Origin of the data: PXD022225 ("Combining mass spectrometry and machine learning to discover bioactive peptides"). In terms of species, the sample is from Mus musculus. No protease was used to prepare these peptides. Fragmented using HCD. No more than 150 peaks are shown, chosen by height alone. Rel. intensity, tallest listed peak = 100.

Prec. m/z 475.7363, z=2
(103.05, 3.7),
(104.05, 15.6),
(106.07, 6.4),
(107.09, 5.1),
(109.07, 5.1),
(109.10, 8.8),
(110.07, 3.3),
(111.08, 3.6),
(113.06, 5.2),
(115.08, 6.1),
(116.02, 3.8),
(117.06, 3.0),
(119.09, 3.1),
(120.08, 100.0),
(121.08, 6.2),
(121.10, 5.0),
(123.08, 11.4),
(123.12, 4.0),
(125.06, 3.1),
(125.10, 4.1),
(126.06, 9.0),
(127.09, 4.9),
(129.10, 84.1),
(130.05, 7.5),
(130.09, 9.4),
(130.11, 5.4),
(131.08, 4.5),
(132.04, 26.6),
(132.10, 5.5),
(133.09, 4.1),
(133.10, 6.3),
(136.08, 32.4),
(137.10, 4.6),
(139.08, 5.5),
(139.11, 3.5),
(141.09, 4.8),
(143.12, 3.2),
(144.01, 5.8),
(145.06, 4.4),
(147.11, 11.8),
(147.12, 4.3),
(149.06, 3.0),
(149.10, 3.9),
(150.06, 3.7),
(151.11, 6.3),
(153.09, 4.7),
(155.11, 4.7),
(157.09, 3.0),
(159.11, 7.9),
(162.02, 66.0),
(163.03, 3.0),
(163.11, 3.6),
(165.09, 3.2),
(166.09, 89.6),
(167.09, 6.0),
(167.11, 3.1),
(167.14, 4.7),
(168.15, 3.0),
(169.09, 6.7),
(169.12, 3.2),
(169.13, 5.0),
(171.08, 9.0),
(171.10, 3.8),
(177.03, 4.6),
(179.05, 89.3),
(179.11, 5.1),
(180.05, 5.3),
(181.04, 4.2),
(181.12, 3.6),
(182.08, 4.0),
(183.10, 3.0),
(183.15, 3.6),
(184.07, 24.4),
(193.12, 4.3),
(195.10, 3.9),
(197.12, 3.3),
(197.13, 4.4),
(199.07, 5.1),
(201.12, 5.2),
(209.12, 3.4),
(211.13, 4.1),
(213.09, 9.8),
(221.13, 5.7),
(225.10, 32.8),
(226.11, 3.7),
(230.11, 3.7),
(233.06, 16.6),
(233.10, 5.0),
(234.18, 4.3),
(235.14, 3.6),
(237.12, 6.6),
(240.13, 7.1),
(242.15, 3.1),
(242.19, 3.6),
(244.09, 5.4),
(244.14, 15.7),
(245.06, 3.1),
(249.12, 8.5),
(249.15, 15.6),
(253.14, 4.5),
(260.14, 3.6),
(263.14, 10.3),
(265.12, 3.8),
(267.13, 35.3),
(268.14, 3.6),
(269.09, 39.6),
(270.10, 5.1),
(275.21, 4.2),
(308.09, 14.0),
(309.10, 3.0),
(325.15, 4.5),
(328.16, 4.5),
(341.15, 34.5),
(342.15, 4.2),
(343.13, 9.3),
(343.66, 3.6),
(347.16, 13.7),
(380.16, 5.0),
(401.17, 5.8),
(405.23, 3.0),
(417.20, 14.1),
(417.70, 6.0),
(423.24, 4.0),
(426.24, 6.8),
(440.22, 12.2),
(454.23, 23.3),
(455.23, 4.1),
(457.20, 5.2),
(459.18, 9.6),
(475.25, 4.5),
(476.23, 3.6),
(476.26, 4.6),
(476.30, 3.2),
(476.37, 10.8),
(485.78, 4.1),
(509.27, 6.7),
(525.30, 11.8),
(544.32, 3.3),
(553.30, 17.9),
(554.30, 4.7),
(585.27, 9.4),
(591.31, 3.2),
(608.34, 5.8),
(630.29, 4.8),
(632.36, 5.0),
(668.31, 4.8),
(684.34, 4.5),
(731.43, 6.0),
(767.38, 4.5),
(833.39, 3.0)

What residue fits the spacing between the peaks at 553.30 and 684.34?
Delta = 131.04; match: methionine (M) (residue mass 131.04).

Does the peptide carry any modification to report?
No, none.

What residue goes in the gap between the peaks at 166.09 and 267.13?
The residue matching the gap of 101.04 is threonine (T), residue mass 101.05.

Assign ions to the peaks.
166.09 -> y1, 267.13 -> y2, 197.13 -> b2, 440.22 -> b4, 553.30 -> b5, 684.34 -> b6, 249.12 -> y2-H2O, 380.16 -> y3-H2O, 833.39 -> y7-H2O, 767.38 -> b7-H2O, 169.13 -> a2, 525.30 -> a5, 341.15 -> internal PDQ, 454.23 -> internal PDQL, 585.27 -> internal PDQLM, 104.05 -> immonium M, 120.08 -> immonium F, 121.08 -> immonium F isotope, 167.09 -> y1 isotope, 268.14 -> y2 isotope, 342.15 -> internal PDQ isotope, 455.23 -> internal PDQL isotope, 554.30 -> b5 isotope

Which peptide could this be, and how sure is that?
  VPDQLMTF, probability 0.98

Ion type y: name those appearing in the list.
y1 and y2.

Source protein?
Macrophage migration inhibitory factor (Mif, P34884), residues 43 to 50.

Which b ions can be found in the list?
b2, b4, b5 and b6.